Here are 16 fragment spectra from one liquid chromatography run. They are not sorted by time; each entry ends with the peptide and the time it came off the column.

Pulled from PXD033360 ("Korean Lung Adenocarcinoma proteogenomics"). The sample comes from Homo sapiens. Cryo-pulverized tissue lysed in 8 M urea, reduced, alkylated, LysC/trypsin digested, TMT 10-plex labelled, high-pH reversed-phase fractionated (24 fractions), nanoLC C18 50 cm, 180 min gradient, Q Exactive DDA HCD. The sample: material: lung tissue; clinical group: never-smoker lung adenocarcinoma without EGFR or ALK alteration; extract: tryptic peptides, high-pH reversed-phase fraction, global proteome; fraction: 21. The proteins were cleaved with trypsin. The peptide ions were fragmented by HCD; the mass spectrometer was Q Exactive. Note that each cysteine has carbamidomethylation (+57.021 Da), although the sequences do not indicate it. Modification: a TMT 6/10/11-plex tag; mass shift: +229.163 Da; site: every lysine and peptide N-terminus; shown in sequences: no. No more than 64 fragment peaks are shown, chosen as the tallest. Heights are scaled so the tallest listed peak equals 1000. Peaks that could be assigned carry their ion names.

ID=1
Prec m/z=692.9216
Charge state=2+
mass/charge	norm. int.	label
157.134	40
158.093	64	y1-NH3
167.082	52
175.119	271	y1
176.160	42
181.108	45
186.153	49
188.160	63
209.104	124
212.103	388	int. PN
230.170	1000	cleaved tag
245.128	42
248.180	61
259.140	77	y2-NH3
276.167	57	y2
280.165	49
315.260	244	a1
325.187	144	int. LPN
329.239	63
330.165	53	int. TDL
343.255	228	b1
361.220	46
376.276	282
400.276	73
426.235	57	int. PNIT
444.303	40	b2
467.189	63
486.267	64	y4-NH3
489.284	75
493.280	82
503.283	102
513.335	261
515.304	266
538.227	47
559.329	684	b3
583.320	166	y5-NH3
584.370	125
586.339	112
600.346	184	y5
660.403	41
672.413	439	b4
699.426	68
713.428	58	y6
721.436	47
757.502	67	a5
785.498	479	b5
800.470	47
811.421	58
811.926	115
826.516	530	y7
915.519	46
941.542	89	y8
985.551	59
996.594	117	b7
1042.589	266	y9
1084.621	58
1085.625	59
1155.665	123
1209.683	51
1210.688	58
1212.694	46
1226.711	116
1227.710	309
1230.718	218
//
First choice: ITDLLPNITR
Confidence: 0.99
Retention time: 166.1 min

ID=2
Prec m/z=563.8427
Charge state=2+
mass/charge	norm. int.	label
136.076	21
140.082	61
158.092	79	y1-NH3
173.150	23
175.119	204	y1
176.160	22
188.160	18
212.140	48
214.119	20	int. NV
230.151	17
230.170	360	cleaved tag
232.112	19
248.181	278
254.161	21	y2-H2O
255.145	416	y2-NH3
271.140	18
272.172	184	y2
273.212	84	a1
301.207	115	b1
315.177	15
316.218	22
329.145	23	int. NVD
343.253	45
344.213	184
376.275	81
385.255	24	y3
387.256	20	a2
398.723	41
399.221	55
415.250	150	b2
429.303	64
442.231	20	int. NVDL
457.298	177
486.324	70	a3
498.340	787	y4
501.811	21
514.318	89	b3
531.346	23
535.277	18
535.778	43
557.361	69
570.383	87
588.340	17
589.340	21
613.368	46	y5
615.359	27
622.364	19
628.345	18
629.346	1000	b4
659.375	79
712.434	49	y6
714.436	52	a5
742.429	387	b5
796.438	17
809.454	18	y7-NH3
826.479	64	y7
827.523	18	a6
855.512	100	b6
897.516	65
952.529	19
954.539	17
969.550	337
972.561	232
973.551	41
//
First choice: ANVDLLPR
Confidence: 0.99
Looks chimeric with: INMAHLCVIGSHAVNGVAR [z=4] - 457.30 is b2, 588.34 is b3, 615.36 is y6, 659.38 is b4, 796.44 is b5
Retention time: 132.5 min

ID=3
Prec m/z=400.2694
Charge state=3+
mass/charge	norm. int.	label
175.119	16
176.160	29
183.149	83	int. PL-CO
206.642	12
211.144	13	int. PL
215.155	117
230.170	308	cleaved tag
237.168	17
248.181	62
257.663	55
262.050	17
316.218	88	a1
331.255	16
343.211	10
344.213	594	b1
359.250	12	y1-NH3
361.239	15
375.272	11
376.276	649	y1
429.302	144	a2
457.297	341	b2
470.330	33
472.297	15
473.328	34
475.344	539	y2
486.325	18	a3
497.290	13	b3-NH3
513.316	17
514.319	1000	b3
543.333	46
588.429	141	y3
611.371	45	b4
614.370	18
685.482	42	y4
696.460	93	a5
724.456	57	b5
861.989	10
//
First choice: NIGPLVK
Confidence: 0.99
Retention time: 132.9 min

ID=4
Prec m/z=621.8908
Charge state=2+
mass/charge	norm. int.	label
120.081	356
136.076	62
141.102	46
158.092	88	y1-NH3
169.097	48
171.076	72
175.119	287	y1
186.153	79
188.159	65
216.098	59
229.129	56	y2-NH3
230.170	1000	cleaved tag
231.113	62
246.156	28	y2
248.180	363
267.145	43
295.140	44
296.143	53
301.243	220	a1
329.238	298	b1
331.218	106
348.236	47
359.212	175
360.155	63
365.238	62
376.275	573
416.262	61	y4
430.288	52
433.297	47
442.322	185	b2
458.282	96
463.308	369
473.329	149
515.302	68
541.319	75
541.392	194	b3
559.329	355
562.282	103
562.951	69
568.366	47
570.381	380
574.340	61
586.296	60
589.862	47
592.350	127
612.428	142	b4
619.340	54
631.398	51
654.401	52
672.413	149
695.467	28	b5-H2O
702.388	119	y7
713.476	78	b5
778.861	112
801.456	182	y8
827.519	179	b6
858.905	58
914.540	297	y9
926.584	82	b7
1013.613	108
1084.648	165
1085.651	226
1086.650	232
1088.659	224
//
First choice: VLVATNVAAR
Confidence: 0.99
Retention time: 123.1 min

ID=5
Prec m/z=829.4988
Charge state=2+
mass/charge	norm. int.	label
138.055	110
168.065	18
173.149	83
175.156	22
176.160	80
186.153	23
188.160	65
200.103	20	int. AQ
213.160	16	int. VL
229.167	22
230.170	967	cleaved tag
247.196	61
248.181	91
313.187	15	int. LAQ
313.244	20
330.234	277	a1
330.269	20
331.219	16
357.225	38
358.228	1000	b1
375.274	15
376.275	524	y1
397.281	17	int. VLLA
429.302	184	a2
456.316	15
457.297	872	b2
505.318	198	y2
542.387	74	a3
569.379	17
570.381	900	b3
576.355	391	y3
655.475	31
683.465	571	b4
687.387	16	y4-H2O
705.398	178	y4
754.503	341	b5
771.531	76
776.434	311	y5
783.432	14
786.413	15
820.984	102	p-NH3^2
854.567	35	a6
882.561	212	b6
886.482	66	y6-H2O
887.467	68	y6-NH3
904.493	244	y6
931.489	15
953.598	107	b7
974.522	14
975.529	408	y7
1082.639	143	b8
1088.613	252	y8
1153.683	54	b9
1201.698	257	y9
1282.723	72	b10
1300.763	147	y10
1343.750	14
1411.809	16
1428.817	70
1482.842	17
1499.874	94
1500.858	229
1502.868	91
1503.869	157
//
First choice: QVLLAQAEAEK
Confidence: 0.99
Retention time: 137.8 min

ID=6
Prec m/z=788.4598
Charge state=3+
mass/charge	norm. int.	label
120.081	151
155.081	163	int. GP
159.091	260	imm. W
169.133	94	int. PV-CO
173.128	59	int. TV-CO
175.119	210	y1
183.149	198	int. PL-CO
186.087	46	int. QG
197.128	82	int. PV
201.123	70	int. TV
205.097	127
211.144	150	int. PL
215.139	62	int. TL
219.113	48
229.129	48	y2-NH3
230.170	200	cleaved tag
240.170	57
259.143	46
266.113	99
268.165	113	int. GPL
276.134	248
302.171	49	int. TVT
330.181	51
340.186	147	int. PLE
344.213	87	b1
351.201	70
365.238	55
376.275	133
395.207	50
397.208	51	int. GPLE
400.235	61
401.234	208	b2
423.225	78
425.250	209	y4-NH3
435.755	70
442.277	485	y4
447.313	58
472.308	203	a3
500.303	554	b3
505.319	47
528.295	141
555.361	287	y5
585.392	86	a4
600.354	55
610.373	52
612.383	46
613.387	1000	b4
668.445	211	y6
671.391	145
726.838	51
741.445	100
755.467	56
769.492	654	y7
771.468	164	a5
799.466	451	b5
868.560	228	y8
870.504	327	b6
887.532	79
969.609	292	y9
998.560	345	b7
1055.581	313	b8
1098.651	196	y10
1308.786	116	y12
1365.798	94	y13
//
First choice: NGVLWAQGPLETVTLLPVAR
Confidence: 0.99
Retention time: 177.7 min

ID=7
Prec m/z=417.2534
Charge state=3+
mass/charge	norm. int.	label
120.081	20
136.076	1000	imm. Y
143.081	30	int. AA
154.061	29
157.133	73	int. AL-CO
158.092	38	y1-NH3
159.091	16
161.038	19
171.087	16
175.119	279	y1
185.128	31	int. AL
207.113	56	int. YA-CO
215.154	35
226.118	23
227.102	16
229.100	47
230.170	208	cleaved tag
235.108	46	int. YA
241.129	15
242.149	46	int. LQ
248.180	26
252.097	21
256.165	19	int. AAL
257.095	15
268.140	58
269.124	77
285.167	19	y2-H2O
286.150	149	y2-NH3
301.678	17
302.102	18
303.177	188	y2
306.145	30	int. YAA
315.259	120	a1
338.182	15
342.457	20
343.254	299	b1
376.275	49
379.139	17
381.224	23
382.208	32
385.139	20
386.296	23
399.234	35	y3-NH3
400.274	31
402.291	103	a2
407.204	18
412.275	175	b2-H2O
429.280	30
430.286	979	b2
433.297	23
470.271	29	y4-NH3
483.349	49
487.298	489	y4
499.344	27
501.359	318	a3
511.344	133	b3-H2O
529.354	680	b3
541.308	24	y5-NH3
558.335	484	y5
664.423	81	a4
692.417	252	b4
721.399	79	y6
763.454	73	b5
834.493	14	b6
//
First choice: LSVYAALQR
Confidence: 0.99
Retention time: 146.1 min

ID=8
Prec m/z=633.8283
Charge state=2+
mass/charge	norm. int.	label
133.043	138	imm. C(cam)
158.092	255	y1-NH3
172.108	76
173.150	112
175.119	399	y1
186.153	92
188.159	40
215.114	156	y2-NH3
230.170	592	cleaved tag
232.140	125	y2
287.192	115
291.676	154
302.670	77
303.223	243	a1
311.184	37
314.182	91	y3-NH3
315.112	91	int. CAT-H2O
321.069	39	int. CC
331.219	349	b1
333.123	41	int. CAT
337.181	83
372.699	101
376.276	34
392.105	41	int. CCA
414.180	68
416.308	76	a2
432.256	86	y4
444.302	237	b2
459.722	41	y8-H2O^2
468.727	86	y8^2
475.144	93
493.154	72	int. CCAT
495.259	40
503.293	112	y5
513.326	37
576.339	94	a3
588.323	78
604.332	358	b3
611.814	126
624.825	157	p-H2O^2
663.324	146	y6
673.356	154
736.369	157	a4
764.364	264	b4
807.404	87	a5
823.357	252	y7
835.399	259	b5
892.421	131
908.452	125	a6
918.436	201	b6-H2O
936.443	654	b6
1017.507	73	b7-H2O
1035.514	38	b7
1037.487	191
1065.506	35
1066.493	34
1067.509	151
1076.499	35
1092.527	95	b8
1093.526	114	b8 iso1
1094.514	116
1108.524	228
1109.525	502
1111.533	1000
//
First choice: TLCCATVGR
Confidence: 0.99
Retention time: 100.9 min

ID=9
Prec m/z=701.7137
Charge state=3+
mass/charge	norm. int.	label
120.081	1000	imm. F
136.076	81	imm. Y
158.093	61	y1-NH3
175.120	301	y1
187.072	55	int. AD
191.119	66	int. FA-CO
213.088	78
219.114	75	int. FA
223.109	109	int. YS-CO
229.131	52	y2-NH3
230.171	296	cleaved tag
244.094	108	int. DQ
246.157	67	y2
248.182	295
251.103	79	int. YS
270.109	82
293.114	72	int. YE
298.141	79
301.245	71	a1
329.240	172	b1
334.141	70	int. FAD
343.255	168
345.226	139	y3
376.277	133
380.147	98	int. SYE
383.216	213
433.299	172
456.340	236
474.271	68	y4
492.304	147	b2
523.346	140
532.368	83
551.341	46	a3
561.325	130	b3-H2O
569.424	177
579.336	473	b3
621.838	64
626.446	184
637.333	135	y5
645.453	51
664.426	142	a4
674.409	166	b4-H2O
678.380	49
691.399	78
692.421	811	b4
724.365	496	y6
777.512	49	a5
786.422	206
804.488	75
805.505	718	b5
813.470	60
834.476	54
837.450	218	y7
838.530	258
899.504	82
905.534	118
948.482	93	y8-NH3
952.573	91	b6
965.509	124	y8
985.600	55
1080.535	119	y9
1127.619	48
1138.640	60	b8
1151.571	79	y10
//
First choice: VYSLLFADQLSYEVAR
Confidence: 0.99
Retention time: 176.0 min

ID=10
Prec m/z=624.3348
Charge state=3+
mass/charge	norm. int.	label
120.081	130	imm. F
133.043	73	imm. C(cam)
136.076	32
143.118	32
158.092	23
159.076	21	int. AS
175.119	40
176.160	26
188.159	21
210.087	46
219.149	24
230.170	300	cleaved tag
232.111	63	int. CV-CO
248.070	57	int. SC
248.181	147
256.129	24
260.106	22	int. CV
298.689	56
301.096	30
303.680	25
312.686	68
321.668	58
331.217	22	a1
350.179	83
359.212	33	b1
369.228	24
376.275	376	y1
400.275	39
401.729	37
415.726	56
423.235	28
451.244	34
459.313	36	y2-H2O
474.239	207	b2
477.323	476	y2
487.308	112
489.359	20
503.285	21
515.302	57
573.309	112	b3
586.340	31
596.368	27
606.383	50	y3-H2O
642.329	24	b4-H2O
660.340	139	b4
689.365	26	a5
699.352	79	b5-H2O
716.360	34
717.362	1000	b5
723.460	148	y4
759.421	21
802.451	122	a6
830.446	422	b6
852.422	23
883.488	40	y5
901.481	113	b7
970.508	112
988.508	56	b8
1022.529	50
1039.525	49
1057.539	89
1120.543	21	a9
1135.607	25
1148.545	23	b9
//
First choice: EDVSGIASCVFTK
Confidence: 0.99
Retention time: 157.2 min

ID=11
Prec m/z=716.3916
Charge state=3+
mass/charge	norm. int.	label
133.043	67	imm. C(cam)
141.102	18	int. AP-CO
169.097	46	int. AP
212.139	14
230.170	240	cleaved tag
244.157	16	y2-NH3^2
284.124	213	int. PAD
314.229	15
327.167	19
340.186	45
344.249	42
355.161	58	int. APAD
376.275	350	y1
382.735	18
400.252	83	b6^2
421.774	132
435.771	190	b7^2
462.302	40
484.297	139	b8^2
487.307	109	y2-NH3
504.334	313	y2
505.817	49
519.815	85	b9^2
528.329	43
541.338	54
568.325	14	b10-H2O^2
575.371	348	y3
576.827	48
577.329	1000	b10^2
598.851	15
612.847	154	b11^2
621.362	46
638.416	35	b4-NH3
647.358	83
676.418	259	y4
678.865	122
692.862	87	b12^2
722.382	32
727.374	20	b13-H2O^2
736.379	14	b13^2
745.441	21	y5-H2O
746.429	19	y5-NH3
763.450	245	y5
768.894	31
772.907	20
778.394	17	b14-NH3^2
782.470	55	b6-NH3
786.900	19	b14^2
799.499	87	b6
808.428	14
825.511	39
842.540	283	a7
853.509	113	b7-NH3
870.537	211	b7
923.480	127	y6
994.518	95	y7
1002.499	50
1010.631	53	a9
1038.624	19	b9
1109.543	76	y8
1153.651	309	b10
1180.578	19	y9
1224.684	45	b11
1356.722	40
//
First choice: RVGLSGAPADACSTAQK
Confidence: 0.99
Retention time: 102.0 min

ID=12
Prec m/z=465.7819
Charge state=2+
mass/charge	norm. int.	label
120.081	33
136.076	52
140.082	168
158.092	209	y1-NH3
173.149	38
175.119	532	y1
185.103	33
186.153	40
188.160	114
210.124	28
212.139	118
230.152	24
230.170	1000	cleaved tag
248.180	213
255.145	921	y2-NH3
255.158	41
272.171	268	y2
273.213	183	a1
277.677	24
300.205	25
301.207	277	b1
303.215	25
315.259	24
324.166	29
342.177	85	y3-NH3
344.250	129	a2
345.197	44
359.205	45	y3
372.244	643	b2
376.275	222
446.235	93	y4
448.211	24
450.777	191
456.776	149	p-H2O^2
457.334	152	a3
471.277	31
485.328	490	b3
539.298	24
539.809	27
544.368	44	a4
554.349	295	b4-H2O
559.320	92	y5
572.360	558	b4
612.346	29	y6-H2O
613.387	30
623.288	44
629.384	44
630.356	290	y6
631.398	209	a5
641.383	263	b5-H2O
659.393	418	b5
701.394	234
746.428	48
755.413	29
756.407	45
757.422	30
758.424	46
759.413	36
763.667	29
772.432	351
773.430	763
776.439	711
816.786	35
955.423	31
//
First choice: AALSSPR
Confidence: 0.99
Retention time: 85.4 min

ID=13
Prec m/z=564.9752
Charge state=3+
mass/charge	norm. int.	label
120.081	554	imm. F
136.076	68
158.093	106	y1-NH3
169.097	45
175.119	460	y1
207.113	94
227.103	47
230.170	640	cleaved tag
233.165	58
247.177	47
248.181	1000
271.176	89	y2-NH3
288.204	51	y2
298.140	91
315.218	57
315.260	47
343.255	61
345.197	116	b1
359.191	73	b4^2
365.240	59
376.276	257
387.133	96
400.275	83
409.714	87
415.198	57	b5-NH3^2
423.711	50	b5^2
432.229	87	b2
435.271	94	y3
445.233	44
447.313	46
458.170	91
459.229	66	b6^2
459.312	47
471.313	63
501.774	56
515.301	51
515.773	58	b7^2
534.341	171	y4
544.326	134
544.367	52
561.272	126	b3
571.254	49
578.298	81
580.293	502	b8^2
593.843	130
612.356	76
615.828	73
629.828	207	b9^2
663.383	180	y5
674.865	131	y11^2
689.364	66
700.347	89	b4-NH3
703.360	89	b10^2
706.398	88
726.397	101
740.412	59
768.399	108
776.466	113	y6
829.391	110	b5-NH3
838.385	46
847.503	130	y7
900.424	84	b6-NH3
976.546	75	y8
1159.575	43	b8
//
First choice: DSEREAIEVFIR
Confidence: 0.99
Retention time: 144.7 min

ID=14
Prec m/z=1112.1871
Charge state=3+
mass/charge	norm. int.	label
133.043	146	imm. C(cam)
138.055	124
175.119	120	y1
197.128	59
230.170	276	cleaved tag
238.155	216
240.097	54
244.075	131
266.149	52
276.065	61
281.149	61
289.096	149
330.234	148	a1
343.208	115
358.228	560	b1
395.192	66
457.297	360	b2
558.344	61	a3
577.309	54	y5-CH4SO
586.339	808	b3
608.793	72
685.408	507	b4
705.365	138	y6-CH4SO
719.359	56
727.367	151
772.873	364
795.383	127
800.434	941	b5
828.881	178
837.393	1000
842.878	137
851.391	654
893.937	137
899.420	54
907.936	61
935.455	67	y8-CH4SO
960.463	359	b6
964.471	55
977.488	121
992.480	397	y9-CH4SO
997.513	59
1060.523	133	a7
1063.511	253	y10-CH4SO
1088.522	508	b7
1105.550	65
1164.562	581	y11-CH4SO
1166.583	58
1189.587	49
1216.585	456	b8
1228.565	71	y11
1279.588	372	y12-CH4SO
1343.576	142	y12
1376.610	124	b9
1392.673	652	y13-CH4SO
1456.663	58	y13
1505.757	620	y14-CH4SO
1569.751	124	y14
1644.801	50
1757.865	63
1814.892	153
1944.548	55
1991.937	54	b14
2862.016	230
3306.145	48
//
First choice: QVEVDCQQCM[Oxidation]LEILDTAGTEQFTAM[Oxidation]R
Confidence: 0.90
Retention time: 148.4 min

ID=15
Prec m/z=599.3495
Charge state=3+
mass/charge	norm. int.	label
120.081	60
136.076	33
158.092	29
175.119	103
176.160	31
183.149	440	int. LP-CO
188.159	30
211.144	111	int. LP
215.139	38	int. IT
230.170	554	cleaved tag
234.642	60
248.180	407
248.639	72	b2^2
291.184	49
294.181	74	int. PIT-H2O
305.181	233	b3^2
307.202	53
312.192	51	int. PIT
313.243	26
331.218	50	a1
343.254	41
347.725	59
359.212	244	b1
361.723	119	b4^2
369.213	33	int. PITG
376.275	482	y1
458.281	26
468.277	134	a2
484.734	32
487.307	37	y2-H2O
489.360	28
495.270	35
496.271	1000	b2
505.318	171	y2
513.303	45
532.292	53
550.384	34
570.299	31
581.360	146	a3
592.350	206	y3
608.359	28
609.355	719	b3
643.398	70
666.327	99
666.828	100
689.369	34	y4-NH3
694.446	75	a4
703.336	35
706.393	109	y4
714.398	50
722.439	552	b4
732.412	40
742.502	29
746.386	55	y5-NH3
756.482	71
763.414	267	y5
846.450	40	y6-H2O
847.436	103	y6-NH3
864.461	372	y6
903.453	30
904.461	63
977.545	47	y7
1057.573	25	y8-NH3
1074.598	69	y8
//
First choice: EHLLPITGNSEK
Confidence: 0.99
Retention time: 121.9 min

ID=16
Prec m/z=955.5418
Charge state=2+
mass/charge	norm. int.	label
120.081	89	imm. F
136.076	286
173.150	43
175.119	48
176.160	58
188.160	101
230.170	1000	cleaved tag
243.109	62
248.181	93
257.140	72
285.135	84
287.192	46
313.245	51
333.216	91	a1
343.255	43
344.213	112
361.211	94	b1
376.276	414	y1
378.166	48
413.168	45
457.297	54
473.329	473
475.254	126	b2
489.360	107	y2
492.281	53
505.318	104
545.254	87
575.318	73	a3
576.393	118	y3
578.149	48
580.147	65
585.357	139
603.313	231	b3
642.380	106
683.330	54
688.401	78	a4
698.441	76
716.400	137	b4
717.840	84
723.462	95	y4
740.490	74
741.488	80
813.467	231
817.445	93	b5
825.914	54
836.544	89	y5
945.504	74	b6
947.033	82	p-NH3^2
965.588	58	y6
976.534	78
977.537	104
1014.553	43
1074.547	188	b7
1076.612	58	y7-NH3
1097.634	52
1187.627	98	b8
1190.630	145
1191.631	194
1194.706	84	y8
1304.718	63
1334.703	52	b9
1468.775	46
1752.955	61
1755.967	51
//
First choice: MNQLTQELFSLK
Confidence: 0.99
Retention time: 174.2 min